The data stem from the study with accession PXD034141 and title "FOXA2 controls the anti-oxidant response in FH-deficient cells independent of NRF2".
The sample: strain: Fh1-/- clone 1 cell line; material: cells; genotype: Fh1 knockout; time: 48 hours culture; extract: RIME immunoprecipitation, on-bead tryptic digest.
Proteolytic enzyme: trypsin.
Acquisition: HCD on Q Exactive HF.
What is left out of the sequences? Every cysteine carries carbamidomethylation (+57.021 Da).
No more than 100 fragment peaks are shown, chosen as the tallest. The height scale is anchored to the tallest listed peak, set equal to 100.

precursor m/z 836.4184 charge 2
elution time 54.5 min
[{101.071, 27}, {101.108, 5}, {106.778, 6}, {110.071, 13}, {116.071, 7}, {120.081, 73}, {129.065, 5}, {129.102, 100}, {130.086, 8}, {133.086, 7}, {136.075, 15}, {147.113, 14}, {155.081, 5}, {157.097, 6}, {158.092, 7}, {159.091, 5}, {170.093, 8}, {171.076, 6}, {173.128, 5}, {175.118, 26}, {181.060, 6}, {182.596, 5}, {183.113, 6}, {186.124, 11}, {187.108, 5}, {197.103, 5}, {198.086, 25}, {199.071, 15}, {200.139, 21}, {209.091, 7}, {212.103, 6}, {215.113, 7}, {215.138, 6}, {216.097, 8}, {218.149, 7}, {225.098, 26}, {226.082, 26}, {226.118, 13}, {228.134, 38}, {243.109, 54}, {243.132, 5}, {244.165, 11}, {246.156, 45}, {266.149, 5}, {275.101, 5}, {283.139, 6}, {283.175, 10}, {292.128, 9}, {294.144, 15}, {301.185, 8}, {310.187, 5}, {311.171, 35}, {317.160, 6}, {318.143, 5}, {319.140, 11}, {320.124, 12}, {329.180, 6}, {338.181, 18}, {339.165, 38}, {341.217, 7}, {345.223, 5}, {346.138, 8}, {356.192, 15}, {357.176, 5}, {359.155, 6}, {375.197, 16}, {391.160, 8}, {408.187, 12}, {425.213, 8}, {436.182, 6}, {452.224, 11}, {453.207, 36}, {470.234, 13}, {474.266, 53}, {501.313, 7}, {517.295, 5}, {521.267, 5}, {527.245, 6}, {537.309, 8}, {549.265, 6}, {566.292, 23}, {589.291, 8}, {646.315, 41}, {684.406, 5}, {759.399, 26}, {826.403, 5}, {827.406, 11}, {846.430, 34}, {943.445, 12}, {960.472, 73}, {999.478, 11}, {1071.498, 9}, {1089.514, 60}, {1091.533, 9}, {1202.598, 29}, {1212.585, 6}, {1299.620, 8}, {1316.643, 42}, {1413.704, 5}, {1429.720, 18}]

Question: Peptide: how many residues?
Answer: Its length is 15 residues.

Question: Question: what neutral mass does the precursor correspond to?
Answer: Mass (neutral) 1670.822 Da, computed as (m/z − 1.00728) × 2.

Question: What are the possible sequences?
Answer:
1. QNINLENSLGDVEAR 99%

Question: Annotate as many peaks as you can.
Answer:
175.12 → y1
246.16 → y2
375.20 → y3
474.27 → y4
589.29 → y5
646.32 → y6
759.40 → y7
846.43 → y8
960.47 → y9
1089.51 → y10
1202.60 → y11
1316.64 → y12
1429.72 → y13
243.11 → b2
356.19 → b3
470.23 → b4
826.40 → b7
158.09 → y1-NH3
943.45 → y9-NH3
1071.50 → y10-H2O
1299.62 → y12-NH3
225.10 → b2-H2O
226.08 → b2-NH3
338.18 → b3-H2O
339.17 → b3-NH3
452.22 → b4-H2O
453.21 → b4-NH3
566.29 → b5-NH3
101.07 → a1
215.11 → a2
827.41 → precursor-H2O²⁺
200.14 → internal-NI-CO
215.14 → internal-LE-CO
228.13 → internal-NI
243.13 → internal-LE
341.22 → internal-INL
357.18 → internal-NLE

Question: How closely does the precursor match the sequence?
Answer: By calculation the m/z is 836.4185, which means an error of -0.1 ppm.

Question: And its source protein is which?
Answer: Keratin, type I cytoskeletal 18 (Krt18, P05784), residues 309 to 323.

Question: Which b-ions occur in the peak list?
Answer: b2, b3, b4 and b7.